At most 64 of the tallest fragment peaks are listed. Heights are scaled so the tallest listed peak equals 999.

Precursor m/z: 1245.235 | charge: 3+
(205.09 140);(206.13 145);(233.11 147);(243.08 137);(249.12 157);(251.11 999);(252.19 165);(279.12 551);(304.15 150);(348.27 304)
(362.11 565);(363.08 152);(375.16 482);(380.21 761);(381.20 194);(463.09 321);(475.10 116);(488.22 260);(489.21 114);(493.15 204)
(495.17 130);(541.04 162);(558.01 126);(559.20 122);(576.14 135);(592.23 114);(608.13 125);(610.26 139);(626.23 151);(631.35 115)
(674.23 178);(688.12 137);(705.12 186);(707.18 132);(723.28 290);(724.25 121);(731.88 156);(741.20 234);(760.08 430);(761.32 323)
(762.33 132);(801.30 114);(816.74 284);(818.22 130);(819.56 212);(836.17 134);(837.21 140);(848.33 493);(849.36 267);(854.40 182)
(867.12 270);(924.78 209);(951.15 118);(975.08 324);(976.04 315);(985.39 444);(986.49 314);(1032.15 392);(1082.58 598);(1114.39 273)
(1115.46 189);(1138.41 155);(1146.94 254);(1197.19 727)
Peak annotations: 251.11 is a2, 279.12 is b2, 304.15 is y2, 362.11 is b3-H2O, 363.08 is b3-H2O iso1, 375.16 is y3, 380.21 is b3, 381.20 is b3 iso1, 488.22 is y4, 489.21 is y4 iso1, 493.15 is b4-H2O or y8++, 608.13 is b5-H2O, 626.23 is b5, 631.35 is y10++, 674.23 is y5, 688.12 is y18+++ or y11++, 723.28 is b6-H2O, 724.25 is b6-H2O iso1, 741.20 is b6, 760.08 is y13++, 761.32 is y6, 762.33 is y6 iso1, 848.33 is y7, 849.36 is y7 iso1, 854.40 is b7, 867.12 is y15++, 975.08 is y17++, 985.39 is y8, 986.49 is y8 iso1, 1114.39 is y9, 1115.46 is y9 iso1
Assignment: MFTMDDLNQMDTQTLTDTLGSIFEHSSWIAER
Match probability: 0.99
Mods: none
Chemical formula: C160H245N41O56S3
Calculated mass: 3732.6746 Da
Matched intensity: 58%
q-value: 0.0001
Protein match: Uric acid degradation bifunctional protein PucL (pucL, O32141)
Location: 1-32
Organism: Bacillus subtilis
Observed mass: 3732.683 Da
Stretches of unproven order: M1-F2, M4-D5, N8-L15, T16-D17, T18-L19, G20-I22, E31-R32

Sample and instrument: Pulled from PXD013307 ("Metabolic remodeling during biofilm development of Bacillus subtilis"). The sample under study is from Bacillus subtilis subsp. subtilis NCIB 3610 = ATCC 6051 = DSM 10. Recorded for this sample: strain: NCIB 3610; material: pellicle biofilm cells; time: 32 h. Cleavage enzyme: trypsin. Peptide fragmentation: HCD. Fragment masses are of low resolution, good to about 0.5 m/z.